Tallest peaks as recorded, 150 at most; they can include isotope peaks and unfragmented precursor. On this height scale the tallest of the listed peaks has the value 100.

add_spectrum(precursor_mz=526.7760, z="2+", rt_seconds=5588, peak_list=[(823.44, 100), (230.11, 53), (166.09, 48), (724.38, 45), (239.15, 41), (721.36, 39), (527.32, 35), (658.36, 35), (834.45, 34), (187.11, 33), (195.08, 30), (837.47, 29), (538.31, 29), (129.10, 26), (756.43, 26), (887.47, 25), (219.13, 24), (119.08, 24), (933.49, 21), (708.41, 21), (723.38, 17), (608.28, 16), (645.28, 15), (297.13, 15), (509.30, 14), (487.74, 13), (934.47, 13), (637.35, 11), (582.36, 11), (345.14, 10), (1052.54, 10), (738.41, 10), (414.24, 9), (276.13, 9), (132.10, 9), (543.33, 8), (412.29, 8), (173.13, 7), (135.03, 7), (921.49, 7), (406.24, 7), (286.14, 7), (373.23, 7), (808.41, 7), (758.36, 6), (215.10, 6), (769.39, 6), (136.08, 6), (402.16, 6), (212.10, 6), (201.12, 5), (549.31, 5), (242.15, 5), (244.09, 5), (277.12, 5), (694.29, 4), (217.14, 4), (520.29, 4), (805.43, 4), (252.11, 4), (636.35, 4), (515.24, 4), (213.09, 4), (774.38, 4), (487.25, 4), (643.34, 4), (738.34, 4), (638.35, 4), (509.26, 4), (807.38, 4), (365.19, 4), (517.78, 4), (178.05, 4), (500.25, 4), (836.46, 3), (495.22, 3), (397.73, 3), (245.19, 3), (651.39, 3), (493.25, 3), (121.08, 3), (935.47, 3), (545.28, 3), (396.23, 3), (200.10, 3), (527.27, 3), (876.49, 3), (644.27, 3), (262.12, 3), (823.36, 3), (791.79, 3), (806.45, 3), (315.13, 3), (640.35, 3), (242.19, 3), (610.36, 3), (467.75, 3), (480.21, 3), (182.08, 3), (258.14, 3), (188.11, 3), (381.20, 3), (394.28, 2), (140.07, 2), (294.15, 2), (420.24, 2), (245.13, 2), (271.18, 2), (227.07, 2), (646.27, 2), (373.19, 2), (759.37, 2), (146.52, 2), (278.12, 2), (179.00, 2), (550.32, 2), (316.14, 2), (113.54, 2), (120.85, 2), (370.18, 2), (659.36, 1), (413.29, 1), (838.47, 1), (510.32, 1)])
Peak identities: 166.09: y(1); 297.13: y(2); 538.31: y(4); 651.39: y(5); 708.41: y(6); 823.44: y(7); 230.11: b(2); 345.14: b(3); 402.16: b(4); 515.24: b(5); 643.34: b(6); 756.43: b(7); 887.47: b(8); 520.29: y(4)-H2O; 805.43: y(7)-H2O; 933.49: y(8)-H2O; 934.47: y(8)-NH3; 212.10: b(2)-H2O; 213.09: b(2)-NH3; 738.41: b(7)-H2O; 487.25: a(5); 1052.54: prec; 286.14: internal DGI; 373.23: internal KLM; 412.29: internal GIKL; 414.24: internal DGIK; 413.29: internal GIKL+i; 935.47: y(8)-NH3+i
Candidate sequences:
1. TQDGIKLMF | 0.99
Modifications: none | Calculated monoisotopic mass: 1051.5372 Da | Precursor mass error: +0.2 ppm | Explained intensity: 37% | Bond coverage: 7 of 8 | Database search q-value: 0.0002 | Organism: Homo sapiens | Neutral mass: 1051.537 Da

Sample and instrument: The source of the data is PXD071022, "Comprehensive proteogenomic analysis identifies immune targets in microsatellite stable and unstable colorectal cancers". The sample originates from Homo sapiens. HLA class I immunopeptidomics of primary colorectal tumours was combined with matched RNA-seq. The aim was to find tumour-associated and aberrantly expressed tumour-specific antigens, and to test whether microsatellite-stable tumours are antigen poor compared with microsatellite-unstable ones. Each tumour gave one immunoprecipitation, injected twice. Sample details: material: primary tumor tissue (colon); clinical group: colorectal adenocarcinoma; extract: HLA class I peptides (W6/32 immunoprecipitation). The spectra come from peptides that were not subjected to protease digestion. Instrument | Orbitrap Ascend.